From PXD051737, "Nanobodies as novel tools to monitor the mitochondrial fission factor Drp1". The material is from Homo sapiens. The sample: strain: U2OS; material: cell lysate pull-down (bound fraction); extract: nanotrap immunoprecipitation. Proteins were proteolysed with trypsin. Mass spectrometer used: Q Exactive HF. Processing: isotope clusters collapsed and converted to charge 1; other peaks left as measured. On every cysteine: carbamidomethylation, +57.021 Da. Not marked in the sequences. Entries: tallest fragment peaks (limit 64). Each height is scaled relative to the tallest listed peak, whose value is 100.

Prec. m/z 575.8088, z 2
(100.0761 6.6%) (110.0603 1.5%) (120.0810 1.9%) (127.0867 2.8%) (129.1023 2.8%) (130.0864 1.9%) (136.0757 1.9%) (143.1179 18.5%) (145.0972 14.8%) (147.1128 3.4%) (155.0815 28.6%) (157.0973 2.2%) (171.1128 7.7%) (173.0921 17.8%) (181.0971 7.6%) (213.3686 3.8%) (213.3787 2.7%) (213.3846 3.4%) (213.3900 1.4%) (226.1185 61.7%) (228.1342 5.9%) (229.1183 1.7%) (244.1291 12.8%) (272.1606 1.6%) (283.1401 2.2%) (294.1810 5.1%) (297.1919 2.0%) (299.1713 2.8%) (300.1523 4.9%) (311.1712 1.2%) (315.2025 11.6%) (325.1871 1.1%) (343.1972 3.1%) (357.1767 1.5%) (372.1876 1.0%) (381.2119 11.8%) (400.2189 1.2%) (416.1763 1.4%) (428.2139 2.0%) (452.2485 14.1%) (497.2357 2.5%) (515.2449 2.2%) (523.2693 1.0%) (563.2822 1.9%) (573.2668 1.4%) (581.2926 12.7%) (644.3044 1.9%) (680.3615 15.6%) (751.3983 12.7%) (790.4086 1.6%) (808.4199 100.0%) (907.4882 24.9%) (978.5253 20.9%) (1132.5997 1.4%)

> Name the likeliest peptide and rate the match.
- ATAVGAVEASFK, 99%

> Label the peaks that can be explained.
{"Imm-F": 120.0810, "y1-H2O": 129.1023, "y1-NH3": 130.0864, "AV-CO internal": 143.1179, "a2": 145.0972, "y1": 147.1128, "b2-H2O": 155.0815, "VG internal": 157.0973, "AV internal": 171.1128, "b2": 173.0921, "b3-H2O": 226.1185, "AVG internal": 228.1342, "VE internal": 229.1183, "b3": 244.1291, "TAV internal": 272.1606, "y2": 294.1810, "AVGA internal": 299.1713, "a4": 315.2025, "b4-H2O": 325.1871, "b4": 343.1972, "GAVE internal": 357.1767, "y3": 381.2119, "b5": 400.2189, "y4": 452.2485, "y5-H2O": 563.2822, "y5": 581.2926, "y6": 680.3615, "y7": 751.3983, "y8-H2O": 790.4086, "y8": 808.4199, "y9": 907.4882, "y10": 978.5253}

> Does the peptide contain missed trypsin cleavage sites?
It has none.

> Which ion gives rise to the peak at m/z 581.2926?
m/z 581.2926 is labelled y5, which refers to the last 5 residues (EASFK), charge 1+.

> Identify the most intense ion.
At m/z 808.4199 the ion is y8, which denotes the last 8 residues (GAVEASFK), charge 1+.